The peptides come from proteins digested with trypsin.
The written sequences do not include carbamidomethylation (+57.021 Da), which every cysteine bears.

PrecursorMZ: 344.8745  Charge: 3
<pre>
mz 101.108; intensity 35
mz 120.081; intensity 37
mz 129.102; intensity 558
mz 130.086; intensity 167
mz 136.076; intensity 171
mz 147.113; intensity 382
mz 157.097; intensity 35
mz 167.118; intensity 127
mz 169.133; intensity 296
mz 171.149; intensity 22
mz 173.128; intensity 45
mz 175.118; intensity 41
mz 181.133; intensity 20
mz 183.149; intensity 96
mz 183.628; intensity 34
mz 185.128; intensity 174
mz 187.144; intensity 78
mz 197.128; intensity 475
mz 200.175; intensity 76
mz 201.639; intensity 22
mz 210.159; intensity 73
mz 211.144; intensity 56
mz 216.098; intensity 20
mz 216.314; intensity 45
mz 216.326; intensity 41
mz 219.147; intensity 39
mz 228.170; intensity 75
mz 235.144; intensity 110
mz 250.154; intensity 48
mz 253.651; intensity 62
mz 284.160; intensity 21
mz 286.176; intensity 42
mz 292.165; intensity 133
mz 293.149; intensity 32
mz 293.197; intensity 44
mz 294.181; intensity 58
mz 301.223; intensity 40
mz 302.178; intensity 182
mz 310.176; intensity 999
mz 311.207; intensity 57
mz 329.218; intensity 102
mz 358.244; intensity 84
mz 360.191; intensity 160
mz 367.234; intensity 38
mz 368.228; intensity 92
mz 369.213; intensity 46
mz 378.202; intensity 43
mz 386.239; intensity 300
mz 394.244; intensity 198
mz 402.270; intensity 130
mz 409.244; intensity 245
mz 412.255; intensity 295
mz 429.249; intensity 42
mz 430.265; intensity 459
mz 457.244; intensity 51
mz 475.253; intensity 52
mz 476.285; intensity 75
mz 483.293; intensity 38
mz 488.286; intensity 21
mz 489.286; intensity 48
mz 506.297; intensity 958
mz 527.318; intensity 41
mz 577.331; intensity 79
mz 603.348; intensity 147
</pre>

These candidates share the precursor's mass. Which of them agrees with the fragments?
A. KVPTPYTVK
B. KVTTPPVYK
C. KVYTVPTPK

B

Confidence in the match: confident
Assigned peaks: [(101.108, "a1"), (129.102, "y1-H2O"), (130.086, "y1-NH3"), (136.076, "imm. Y"), (147.113, "y1"), (169.133, "internal PV-CO"), (197.128, "internal PV"), (200.175, "a2"), (210.159, "b2-H2O"), (211.144, "b2-NH3"), (228.170, "b2"), (253.651, "y4²⁺"), (292.165, "y2-H2O"), (293.149, "y2-NH3"), (294.181, "internal PPV"), (301.223, "a3"), (302.178, "y5²⁺"), (310.176, "y2"), (311.207, "b3-H2O"), (329.218, "b3"), (360.191, "internal PVY"), (402.270, "a4"), (409.244, "y3"), (412.255, "b4-H2O"), (430.265, "b4"), (457.244, "internal PPVY"), (488.286, "y4-H2O"), (506.297, "y4"), (527.318, "b5"), (603.348, "y5")]